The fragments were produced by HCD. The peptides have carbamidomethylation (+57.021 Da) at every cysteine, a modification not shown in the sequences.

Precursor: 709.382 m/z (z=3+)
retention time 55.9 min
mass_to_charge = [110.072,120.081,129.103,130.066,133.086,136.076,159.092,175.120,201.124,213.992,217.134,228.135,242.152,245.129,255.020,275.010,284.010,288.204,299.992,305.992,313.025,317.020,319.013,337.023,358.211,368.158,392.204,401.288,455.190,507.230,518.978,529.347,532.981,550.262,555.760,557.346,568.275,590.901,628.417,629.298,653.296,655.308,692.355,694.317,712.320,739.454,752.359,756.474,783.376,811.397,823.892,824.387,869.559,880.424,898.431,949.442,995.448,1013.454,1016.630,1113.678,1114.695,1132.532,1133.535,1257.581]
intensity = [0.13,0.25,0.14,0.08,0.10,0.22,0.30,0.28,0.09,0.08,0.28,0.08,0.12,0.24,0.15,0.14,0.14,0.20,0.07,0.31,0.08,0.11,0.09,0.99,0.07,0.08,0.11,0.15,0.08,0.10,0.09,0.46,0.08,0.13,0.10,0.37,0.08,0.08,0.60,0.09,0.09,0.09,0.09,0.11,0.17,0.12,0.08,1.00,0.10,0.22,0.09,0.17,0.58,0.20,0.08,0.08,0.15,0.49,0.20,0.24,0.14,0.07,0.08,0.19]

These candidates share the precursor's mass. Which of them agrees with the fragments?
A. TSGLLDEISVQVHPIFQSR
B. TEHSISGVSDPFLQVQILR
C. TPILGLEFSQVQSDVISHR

Answer: B
Compare the matched b and y ions: 1 for A, 21 for B and 1 for C.

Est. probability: 0.99
Peak annotations: 175.120 is y1; 288.204 is y2; 401.288 is y3; 529.347 is y4; 628.417 is y5; 756.474 is y6; 869.559 is y7; 1016.630 is y8; 1113.678 is y9; 557.346 is y9^2; 368.158 is b3; 455.190 is b4; 568.275 is b5; 655.308 is b6; 811.397 is b8; 898.431 is b9; 1013.454 is b10; 507.230 is b10^2; 555.760 is b11^2; 1257.581 is b12; 629.298 is b12^2; 739.454 is y6-NH3; 550.262 is b5-H2O; 694.317 is b7-H2O; 880.424 is b9-H2O; 995.448 is b10-H2O; 201.124 is internal SI; 217.134 is internal PF-CO; 228.135 is internal QV; 242.152 is internal LQ; 245.129 is internal PF; 358.211 is internal PFL; 110.072 is Imm-H; 120.081 is Imm-F